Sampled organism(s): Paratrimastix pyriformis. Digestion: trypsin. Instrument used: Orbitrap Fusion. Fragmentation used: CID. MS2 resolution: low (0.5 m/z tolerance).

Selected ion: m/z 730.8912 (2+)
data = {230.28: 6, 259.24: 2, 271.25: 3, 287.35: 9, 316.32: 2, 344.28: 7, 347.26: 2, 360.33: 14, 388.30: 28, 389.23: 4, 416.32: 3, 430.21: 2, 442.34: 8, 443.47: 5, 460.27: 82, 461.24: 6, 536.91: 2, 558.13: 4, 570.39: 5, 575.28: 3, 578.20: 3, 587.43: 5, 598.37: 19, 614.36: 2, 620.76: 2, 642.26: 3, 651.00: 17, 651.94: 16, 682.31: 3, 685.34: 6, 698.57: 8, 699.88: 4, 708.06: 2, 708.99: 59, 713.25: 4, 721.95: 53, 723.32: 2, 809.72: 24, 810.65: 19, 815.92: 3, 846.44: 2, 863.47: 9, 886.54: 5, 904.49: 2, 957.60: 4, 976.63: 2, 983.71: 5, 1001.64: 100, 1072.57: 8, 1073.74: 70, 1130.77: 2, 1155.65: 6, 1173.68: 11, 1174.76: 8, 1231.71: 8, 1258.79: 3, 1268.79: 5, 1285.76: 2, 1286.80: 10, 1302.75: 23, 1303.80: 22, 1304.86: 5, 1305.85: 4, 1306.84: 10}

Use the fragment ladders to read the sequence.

The neutral mass of the precursor (m/z 730.8912, 2+) is 1459.768 Da.

From the C-terminus, the y series, with water plus one proton (19.018) as its origin:
y 460.27: +441.25 = a gap, left open
y 575.28: +115.01 = D
y 863.47: +288.19 = a gap consistent with C(+57.02) + Q
y 976.63: +113.16 = L/I
y 1073.74: +97.11 = P
Last y ion to whole peptide (MH+): 387.04 = a gap consistent with A + S, or G + T, after taking off the terminal +229.16

b series, N-terminal residue first, counted from a proton (1.007):
b1 287.35: +286.34 = G with the terminal +229.16
b2 388.30: +100.95 = T
b4 598.37: +210.07 = a gap consistent with L/I + P
b6 886.54: +288.17 = a gap consistent with C(+57.02) + Q
b7 1001.64: +115.10 = D
b8 1072.57: +70.93 = A
b9 1173.68: +101.11 = T
b10 1286.80: +113.12 = L/I
Step from the last b ion to MH+ less water: 155.96 = R

Result: [TMT6plex]-GTPL<288.17>DATLR, incomplete where a mass is shown. Any L could be I.

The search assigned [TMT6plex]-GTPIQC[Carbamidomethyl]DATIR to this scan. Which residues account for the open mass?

QC[Carbamidomethyl] weighs 288.089, for the gap of 288.17.
Whole peptide: calculated 1459.766 Da, measured 1459.768.

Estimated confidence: 99%
Peaks accounted for:
* 460.27 = y4
* 575.28 = y5 +D
* 863.47 = y7 +QC[Carbamidomethyl]
* 976.63 = y8 +I
* 1073.74 = y9 +P
* 287.35 = b1 +[TMT6plex]-G
* 388.30 = b2 +T
* 598.37 = b4 +PI
* 886.54 = b6 +QC[Carbamidomethyl]
* 1001.64 = b7 +D
* 1072.57 = b8 +A
* 1173.68 = b9 +T
* 1286.80 = b10 +I
* 271.25 = y2-17
* 442.34 = y4-18
* 846.44 = y7-17
* 983.71 = b7-18
* 1155.65 = b9-18
* 1268.79 = b10-18
* 259.24 = a1
* 360.33 = a2
* 570.39 = a4
* 698.57 = a5
* 1258.79 = a10
* 721.95 = p-18(2+)
* 461.24 = y4 13C